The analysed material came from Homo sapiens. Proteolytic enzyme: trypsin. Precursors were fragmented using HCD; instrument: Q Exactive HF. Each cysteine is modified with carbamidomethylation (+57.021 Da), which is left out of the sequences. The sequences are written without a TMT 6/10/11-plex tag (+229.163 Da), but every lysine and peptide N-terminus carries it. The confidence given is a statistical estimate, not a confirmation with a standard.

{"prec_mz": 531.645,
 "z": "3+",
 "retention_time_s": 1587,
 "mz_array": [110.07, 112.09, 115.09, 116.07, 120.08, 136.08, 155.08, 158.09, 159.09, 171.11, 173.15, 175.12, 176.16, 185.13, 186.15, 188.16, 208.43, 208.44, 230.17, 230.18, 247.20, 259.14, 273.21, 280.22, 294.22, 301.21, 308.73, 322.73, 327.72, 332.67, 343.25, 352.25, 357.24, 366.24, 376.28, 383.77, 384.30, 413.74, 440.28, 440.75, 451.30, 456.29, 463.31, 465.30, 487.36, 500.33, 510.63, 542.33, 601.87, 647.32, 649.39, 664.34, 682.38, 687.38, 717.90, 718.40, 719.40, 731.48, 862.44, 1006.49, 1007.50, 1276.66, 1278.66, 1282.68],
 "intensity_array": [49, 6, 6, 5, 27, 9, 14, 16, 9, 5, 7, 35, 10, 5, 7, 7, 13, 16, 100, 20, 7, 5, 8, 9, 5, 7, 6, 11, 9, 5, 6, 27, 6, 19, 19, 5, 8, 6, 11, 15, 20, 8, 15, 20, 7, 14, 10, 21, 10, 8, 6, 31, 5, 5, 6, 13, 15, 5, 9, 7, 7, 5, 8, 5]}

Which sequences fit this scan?
KGSPTPGFSTR
Estimated probability: 99%

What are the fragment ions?
112.09: imm R-NH3
120.08: imm F
158.09: y1-NH3
175.12: y1
230.17: intact tag
259.14: y2-NH3
294.22: b1^2
322.73: b2^2
332.67: y6^2
357.24: b3-H2O^2
366.24: b3^2
456.29: b5-H2O^2
465.30: b5^2
542.33: b7^2
647.32: y6-NH3
664.34: y6
731.48: b3
862.44: y8
1006.49: y10
1007.50: y10 iso1

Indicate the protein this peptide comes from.
Protein FAM83H (FAM83H, Q6ZRV2), residues 879 to 889.

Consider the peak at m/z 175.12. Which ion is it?
The ion y1 accounts for m/z 175.12: the last residue (R), charge 1+.

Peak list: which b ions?
b1, b2, b3, b5 and b7.